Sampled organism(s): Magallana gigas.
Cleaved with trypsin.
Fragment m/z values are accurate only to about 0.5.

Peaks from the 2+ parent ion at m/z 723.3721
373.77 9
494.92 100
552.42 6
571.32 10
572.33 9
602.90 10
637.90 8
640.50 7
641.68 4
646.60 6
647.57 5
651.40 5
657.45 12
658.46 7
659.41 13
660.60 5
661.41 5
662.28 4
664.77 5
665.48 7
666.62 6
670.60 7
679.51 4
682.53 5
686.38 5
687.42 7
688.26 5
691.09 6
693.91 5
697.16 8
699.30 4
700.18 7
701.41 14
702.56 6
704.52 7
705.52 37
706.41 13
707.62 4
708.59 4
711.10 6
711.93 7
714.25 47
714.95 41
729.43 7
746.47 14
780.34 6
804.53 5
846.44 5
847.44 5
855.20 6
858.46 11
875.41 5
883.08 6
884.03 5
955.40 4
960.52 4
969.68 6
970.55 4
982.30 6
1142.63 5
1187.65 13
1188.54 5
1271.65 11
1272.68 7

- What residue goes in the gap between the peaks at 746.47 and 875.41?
  Measured gap 128.94 versus residue mass 129.04: a match to glutamate (E).

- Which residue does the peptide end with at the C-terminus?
  The residue is arginine (R).

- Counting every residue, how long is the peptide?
  Residues: 12.

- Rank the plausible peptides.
  LQTDLESAQRER, 99%

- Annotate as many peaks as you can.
  494.92 is y8^2 | 714.25 is prec-H2O^2 | 746.47 is y6 | 1187.65 is y10-NH3 | 659.41 is y5 | 858.46 is b8 | 1271.65 is b11 | 571.32 is b5 | 602.90 is y10^2 | 373.77 is y6^2 | 729.43 is y6-NH3 | 1272.68 is b11+i | 1142.63 is b10 | 875.41 is y7 | 660.60 is y5+i | 1188.54 is y10-NH3+i

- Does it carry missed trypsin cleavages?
  1 left uncut: after R10.

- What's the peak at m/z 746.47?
  Peak m/z 746.47 -> y6: the last 6 residues (SAQRER), charge 1+.

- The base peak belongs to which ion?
  m/z 494.92 is y8^2: the last 8 residues (LESAQRER), charge 2+.